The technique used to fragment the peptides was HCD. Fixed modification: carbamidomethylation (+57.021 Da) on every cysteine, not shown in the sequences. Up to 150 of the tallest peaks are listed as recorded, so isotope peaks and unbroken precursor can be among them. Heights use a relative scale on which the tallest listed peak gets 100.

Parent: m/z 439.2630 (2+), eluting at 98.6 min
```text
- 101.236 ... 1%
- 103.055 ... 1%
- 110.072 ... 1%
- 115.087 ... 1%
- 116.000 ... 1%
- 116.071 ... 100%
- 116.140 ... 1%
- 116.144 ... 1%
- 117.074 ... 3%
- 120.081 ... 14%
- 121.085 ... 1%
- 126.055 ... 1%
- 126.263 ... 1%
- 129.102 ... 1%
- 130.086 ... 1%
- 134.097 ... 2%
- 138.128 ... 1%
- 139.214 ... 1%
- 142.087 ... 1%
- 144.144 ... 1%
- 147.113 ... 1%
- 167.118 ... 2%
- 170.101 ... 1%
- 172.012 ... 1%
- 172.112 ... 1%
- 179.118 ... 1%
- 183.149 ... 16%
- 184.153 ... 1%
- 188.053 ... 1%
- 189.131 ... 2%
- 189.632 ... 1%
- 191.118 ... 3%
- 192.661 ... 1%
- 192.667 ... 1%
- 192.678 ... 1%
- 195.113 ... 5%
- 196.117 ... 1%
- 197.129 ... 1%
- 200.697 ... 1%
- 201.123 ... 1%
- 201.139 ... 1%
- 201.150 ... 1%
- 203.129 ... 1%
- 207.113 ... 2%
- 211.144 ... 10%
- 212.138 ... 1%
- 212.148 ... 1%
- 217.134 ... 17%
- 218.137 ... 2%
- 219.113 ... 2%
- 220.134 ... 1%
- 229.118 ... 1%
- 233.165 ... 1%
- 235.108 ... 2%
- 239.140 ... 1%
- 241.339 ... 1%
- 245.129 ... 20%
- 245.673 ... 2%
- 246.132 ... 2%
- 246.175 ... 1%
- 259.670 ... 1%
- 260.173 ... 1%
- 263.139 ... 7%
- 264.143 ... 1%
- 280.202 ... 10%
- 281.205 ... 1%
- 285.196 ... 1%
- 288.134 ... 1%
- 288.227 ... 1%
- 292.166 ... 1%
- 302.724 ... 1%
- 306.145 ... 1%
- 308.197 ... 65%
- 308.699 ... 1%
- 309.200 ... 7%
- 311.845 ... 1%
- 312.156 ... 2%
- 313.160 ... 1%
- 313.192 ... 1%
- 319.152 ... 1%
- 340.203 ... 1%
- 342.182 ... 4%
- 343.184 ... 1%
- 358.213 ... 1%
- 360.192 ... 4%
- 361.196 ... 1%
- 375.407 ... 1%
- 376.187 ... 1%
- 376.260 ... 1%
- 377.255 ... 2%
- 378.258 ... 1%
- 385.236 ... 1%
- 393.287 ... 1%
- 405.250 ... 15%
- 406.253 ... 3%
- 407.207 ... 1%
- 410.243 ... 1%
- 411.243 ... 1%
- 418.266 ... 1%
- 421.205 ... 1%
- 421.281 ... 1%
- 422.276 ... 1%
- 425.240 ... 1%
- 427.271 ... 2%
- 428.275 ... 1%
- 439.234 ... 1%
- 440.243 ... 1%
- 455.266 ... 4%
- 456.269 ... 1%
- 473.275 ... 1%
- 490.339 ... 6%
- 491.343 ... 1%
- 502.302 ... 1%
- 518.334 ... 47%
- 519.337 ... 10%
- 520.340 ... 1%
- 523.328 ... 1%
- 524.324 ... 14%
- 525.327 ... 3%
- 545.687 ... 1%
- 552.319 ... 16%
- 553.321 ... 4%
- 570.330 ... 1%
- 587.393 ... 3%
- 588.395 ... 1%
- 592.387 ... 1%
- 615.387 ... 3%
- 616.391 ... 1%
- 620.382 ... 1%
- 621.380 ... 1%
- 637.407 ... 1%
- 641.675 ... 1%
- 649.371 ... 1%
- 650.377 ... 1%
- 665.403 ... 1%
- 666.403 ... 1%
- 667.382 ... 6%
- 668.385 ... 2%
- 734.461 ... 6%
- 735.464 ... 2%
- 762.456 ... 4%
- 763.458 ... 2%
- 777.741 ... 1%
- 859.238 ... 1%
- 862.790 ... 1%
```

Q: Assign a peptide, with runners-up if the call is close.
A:
- PLPPIPFP [high, 99%]

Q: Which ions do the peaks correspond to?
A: 116.071 y1 | 263.139 y2 | 360.192 y3 | 473.275 y4 | 570.330 y5 | 667.382 y6 | 211.144 b2 | 308.197 b3 | 405.250 b4 | 518.334 b5 | 615.387 b6 | 762.456 b7 | 245.129 y2-H2O | 342.182 y3-H2O | 455.266 y4-H2O | 183.149 a2 | 280.202 a3 | 377.255 a4 | 490.339 a5 | 587.393 a6 | 734.461 a7 | 167.118 PP-CO internal | 195.113 PP internal | 358.213 IPF internal | 421.281 LPPI internal | 552.319 PPIPF internal | 120.081 imm F | 117.074 y1 M+1 | 121.085 imm F M+1 | 184.153 a2 M+1 | 196.117 PP internal M+1 | 212.148 b2 M+1 | 246.132 y2-H2O M+1 | 264.143 y2 M+1 | 281.205 a3 M+1 | 309.200 b3 M+1 | 343.184 y3-H2O M+1 | 361.196 y3 M+1 | 378.258 a4 M+1 | 406.253 b4 M+1 | 456.269 y4-H2O M+1 | 491.343 a5 M+1 | 519.337 b5 M+1 | 520.340 b5 M+2 | 553.321 PPIPF internal M+1 | 588.395 a6 M+1 | 616.391 b6 M+1 | 668.385 y6 M+1 | 735.464 a7 M+1 | 763.458 b7 M+1

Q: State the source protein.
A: Follicular dendritic cell secreted peptide (FDCSP, Q8NFU4), residues 52 to 59.

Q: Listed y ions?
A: y1, y2, y3, y4, y5 and y6.

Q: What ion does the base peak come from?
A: The peak at m/z 116.071 comes from y1, that is, the last residue (P), charge 1+.

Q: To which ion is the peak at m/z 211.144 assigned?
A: The ion b2 gives the peak at m/z 211.144; it corresponds to the first 2 residues (PL), charge 1+.